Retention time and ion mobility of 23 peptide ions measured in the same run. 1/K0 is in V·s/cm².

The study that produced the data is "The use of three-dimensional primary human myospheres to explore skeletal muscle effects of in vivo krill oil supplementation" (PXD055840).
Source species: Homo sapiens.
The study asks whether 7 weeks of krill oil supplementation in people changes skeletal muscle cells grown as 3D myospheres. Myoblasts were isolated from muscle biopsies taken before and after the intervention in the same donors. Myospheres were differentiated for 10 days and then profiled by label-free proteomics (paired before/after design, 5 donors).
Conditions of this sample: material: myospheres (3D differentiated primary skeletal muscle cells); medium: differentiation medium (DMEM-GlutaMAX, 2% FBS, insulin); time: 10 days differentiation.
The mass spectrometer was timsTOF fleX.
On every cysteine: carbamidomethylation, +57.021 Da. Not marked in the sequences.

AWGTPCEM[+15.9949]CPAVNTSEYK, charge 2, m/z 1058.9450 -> 1/K0 1.135, RT 22.3 min
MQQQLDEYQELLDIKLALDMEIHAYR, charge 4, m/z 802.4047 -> 1/K0 1.007, RT 41.7 min
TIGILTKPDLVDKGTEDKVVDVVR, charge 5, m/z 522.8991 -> 1/K0 0.859, RT 28.2 min
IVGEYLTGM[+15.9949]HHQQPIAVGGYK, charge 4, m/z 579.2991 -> 1/K0 0.905, RT 21.3 min
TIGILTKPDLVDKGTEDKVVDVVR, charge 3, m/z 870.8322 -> 1/K0 1.065, RT 28.1 min
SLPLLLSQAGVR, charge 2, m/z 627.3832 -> 1/K0 0.937, RT 34.0 min
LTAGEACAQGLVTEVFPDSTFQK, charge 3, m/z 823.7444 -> 1/K0 1.029, RT 36.1 min
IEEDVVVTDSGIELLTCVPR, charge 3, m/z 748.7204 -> 1/K0 0.948, RT 39.0 min
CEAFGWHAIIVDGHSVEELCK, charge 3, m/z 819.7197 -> 1/K0 1.024, RT 31.3 min
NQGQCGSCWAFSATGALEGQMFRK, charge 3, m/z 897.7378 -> 1/K0 1.116, RT 34.0 min
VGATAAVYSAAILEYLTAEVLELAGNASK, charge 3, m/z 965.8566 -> 1/K0 1.174, RT 42.2 min
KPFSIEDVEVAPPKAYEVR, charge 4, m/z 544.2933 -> 1/K0 0.862, RT 28.1 min
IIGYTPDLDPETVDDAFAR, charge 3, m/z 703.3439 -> 1/K0 0.947, RT 35.6 min
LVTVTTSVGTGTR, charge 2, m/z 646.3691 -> 1/K0 0.926, RT 25.3 min
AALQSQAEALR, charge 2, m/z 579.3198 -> 1/K0 0.864, RT 17.7 min
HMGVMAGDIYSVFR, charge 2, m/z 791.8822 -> 1/K0 1.044, RT 32.9 min
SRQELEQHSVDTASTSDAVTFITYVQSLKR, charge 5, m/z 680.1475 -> 1/K0 0.904, RT 34.4 min
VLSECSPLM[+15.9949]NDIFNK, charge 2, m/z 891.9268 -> 1/K0 1.078, RT 30.5 min
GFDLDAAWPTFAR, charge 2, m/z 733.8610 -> 1/K0 0.978, RT 38.7 min
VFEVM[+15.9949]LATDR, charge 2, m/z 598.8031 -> 1/K0 0.893, RT 26.1 min
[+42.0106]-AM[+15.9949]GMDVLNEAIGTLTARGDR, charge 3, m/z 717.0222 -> 1/K0 0.866, RT 25.6 min
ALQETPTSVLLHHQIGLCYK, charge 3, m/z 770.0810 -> 1/K0 0.945, RT 28.8 min
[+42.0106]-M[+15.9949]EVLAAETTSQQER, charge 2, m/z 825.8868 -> 1/K0 1.072, RT 25.0 min